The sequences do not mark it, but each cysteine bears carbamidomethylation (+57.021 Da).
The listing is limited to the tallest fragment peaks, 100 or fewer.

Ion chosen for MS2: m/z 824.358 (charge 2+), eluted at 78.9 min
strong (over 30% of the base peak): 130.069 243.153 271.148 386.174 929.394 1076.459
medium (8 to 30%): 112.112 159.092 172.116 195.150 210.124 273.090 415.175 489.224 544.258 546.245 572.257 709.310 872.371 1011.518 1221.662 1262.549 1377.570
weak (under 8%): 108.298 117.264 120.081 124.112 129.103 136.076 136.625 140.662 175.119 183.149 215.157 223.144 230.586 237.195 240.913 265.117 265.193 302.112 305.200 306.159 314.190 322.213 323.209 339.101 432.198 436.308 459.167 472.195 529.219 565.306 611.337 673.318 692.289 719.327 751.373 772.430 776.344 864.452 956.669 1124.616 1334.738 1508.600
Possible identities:
#1 [+26.0157]-IMDWFGYYGGPCR 0.90
Modifications: an acetaldehyde adduct on the N-terminus; Monoisotopic mass: 1646.7010 Da; Protein's organism: Homo sapiens; Neutral mass: 1646.701 Da; Residues the ladder does not order: P11-C12
Peak annotations:
112.112: a1
120.081: imm. F
136.076: imm. Y
159.092: imm. W
175.119: y1
243.153: a2
271.148: b2
302.112: int DW
386.174: b3
415.175: y3-NH3
432.198: y3
472.195: y4-NH3
489.224: y4
529.219: y5-NH3
544.258: a4
546.245: y5
572.257: b4
692.289: y6-NH3
709.310: y6
719.327: b5
776.344: b6
872.371: y7
929.394: y8
1076.459: y9
1262.549: y10
1377.570: y11
1508.600: y12

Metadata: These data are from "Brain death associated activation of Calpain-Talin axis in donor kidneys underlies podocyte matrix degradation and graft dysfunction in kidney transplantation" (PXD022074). Organism(s): Homo sapiens. Conditions of this sample: run type: fraction series; material: kidney cortex biopsy, pooled; fraction: gel slice 17. Enzyme used for proteolysis: trypsin. The instrument used was Q Exactive HF.